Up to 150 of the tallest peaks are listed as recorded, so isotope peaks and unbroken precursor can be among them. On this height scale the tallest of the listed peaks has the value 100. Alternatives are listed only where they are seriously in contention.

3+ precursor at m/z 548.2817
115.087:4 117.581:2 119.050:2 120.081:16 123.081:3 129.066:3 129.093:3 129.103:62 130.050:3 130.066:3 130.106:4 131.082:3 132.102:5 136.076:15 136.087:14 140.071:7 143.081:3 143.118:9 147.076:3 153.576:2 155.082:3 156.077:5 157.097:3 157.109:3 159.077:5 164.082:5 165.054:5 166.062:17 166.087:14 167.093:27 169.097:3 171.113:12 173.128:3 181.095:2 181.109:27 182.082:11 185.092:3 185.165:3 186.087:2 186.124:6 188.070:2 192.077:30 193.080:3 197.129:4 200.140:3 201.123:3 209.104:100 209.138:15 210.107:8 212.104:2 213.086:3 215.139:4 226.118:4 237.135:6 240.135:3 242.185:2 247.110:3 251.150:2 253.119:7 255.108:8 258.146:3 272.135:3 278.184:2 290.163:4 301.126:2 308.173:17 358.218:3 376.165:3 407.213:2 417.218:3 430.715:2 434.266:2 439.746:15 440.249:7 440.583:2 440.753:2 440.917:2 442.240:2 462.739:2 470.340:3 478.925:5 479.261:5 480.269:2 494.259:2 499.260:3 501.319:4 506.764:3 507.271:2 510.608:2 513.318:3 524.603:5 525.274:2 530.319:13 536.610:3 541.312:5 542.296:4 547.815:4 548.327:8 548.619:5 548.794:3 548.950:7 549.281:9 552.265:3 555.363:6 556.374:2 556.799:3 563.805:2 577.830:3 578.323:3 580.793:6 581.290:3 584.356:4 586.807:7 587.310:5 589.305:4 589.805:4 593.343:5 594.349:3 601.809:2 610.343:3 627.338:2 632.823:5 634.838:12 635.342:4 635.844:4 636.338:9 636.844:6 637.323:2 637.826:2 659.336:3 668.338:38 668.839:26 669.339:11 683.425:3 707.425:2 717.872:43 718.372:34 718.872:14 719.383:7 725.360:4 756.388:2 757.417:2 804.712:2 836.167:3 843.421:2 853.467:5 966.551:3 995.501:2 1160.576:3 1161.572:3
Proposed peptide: AHVASPSDREIRAAY
Posterior probability: 99%
Competing matches: none in contention
Chemical formula: C70H111N23O23; Calculated mass: 1641.8223 Da; Share of listed intensity explained: 41%; Bonds covered: 9 of 14; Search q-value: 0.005; From protein: Anthranilate synthase component 1 (trpE, A0A0K2GCN8); Precursor neutral mass: 1641.823 Da; Cleavage: one end was not made by the enzyme; Order taken from the database: P6-D8, R9-E10, I11-A13
Peak labels:
209.104,b(2)
717.872,y(13)++
668.338,y(12)++
718.372,y(13)++ M+1
181.109,a(2)
668.839,y(12)++ M+1
308.173,b(3)
439.746,y(7)++
136.076,imm. Y
718.872,y(13)++ M+2
669.339,y(12)++ M+2
182.082,y(1)
210.107,b(2) M+1
253.119,y(2)
440.249,y(7)++ M+1
580.793,y(10)-NH3++
593.343,y(5)
632.823,y(11)++
524.603,y(14)+++
589.805,y(10)++ M+1
290.163,b(3)-H2O
589.305,y(10)++
581.290,y(10)-NH3++ M+1
594.349,y(5) M+1
258.146,internal VAS
1161.572,y(10)-NH3 M+1
659.336,y(12)-H2O++
1160.576,y(10)-NH3
240.135,internal VAS-H2O
440.753,y(7)++ M+2

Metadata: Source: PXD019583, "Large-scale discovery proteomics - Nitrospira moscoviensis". The biological material was derived from Nitrospira moscoviensis. Sample details: strain: M-1; genome: NZ_CP011801.1; material: cells; medium: NOB mineral salts medium with nitrite; setting: membrane bioreactor, steady state; extract: membrane protein fraction (DDM solubilised). The peptides result from digestion with chymotrypsin. The instrument in this experiment was Q Exactive.